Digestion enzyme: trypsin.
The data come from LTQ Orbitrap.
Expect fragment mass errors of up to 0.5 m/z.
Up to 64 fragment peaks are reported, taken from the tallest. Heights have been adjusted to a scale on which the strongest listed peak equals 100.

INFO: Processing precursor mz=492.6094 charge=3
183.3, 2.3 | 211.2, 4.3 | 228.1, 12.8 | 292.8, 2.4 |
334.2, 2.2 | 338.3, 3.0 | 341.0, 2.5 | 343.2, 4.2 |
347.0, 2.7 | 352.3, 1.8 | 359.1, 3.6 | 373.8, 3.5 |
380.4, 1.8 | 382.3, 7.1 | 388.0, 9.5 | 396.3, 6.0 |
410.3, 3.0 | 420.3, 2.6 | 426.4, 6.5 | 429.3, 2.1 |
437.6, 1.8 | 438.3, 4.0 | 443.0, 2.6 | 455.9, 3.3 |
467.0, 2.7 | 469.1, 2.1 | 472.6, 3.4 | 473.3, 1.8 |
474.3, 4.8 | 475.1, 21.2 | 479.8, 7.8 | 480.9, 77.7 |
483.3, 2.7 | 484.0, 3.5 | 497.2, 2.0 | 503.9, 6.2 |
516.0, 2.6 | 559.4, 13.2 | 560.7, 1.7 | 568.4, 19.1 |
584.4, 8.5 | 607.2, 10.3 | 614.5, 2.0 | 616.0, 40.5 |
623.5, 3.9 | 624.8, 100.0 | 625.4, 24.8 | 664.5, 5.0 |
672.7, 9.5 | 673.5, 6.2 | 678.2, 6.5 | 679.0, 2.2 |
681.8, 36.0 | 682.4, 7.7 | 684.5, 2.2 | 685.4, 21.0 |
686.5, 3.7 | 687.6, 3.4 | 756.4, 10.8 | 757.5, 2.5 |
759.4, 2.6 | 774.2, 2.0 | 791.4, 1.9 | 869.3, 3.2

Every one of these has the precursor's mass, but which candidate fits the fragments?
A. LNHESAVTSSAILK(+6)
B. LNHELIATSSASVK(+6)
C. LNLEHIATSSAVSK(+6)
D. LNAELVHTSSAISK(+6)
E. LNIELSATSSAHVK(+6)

C
Tally of matched b and y ions: 5 for A, 15 for B, 17 for C, 4 for D and 6 for E.

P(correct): 0.99
Explained peaks:
624.8	y(12)^2+
616.0	y(12)-H2O^2+
681.8	y(13)^2+
685.4	y(7)
568.4	y(11)^2+
559.4	y(11)-H2O^2+
228.1	b(2)
756.4	y(8)
607.2	b(5)
584.4	y(6)
503.9	y(10)^2+
396.3	b(7)^2+
343.2	y(7)^2+
686.5	y(7) iso1
410.3	y(4)
757.5	y(8) iso1
791.4	b(7)